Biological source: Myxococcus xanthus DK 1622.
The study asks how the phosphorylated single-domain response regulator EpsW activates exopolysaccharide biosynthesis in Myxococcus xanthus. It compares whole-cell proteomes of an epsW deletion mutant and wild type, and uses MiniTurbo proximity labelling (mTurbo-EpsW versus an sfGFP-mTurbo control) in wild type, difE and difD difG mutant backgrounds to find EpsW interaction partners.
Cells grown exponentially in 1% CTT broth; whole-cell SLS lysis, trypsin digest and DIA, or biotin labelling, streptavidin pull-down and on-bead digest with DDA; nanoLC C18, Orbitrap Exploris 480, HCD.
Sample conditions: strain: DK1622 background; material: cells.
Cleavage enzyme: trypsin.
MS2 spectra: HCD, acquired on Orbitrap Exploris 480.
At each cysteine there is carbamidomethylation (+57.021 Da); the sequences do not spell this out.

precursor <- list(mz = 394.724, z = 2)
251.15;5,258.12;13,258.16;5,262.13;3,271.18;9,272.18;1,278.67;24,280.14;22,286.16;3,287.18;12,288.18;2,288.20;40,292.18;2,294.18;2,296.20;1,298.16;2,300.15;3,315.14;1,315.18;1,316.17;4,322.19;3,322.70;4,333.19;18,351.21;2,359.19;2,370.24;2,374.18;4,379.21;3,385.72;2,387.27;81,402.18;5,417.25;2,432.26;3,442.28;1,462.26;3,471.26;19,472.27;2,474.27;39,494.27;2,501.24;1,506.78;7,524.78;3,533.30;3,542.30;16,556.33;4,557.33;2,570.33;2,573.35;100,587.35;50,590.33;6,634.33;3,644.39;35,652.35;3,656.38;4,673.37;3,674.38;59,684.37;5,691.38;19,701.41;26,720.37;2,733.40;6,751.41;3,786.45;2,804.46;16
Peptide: SGAWVLR, probability 0.98
Mods: none
Molecular formula: C36H57N11O9
Explained intensity: 51%
Bonds covered: 5 of 6
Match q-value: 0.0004
Species: Myxococcus xanthus
Peptide ends: one end was not made by the enzyme
Peak assignments: y4 573.35; y3 387.27; y2 288.20; y5 644.39; y6 701.41; y4-NH3++ 278.67; AW internal 258.12; y4++ 287.18; y2-NH3 271.18; WV-CO internal 258.16; b4 402.18; a4 374.18; y4-NH3 556.33; y5++ 322.70; WV internal 286.16; parent-H2O++ 385.72; y3-NH3 370.24; b5 501.24; GAW internal 315.14